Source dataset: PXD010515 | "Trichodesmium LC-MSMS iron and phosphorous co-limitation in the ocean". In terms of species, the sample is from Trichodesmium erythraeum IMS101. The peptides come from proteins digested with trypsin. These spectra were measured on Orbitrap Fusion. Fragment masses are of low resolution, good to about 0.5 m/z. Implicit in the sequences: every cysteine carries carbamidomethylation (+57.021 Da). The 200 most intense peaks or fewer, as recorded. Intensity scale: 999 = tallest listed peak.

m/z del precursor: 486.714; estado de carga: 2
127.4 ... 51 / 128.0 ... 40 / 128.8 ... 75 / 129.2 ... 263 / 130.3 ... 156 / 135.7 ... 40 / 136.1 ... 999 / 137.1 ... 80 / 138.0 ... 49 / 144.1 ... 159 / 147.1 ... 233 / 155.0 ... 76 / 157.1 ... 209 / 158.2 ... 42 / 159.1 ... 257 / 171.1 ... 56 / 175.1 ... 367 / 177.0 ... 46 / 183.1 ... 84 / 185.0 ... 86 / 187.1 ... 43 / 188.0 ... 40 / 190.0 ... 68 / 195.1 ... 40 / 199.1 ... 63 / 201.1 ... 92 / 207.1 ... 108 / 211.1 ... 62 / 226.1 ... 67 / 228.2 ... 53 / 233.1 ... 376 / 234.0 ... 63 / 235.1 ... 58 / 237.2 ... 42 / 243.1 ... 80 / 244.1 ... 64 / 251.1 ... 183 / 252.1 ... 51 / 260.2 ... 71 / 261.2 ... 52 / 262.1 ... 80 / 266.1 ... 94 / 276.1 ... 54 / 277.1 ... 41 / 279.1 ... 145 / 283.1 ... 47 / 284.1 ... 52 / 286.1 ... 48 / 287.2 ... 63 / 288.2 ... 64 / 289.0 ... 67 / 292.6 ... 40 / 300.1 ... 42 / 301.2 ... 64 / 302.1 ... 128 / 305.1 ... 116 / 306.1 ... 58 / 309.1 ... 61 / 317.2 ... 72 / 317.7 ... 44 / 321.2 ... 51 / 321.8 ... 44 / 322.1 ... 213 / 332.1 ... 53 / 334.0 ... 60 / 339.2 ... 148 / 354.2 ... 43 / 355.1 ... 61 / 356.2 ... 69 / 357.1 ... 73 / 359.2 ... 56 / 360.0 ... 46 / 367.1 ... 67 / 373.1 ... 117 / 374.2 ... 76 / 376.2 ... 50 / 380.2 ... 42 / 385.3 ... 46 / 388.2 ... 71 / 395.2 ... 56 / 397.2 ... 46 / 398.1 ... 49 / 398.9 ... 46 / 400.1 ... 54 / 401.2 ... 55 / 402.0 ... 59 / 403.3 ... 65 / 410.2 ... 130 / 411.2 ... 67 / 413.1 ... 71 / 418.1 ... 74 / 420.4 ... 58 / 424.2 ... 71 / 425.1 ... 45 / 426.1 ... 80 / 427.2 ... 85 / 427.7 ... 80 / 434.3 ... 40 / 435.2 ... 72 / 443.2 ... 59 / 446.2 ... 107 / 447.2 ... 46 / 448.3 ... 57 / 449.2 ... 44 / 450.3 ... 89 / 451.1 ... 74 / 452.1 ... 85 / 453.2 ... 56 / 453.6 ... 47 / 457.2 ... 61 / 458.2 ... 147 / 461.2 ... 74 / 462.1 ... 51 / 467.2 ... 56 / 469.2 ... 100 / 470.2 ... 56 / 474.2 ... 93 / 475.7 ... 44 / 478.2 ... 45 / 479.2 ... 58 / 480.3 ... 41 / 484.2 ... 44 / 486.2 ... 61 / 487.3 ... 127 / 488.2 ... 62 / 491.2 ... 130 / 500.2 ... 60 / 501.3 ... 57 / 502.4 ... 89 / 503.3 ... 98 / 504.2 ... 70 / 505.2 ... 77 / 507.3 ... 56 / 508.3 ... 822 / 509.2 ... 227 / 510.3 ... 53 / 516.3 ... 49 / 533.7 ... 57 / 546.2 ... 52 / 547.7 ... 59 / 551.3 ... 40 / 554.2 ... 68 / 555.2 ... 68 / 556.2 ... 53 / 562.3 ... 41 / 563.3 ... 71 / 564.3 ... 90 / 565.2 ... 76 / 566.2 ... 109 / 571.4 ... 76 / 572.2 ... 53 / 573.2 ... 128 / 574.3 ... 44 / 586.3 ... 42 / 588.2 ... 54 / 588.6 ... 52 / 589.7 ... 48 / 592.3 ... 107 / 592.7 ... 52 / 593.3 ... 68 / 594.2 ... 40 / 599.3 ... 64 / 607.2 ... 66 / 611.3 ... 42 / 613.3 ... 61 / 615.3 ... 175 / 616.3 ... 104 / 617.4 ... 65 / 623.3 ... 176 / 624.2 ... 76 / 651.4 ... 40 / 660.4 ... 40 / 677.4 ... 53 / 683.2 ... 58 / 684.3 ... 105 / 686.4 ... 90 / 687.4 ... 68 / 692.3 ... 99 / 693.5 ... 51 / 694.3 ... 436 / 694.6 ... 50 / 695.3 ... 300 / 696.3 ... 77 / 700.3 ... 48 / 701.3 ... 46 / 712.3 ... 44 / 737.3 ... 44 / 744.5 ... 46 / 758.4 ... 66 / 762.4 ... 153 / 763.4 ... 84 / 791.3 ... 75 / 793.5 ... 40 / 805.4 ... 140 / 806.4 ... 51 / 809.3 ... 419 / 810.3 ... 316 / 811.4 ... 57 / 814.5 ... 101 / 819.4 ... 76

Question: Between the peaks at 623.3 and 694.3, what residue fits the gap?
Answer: Measured gap 71.0 versus residue mass 71.0: a match to alanine (A).

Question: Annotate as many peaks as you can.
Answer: 508.3 is y(3) | 694.3 is y(5) | 809.3 is y(6) | 175.1 is y(1) | 159.1 is immonium W | 509.2 is y(3) M+1 | 322.1 is y(2) or a(3) | 157.1 is y(1)-H2O | 251.1 is a(2) | 623.3 is y(4) | 279.1 is b(2) | 491.2 is y(3)-NH3 | 305.1 is y(2)-NH3 | 624.2 is y(4) M+1 | 332.1 is b(3)-H2O

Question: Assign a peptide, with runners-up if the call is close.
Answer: YDADWFR (99%)

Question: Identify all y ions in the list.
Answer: y1, y3, y4, y5 and y6.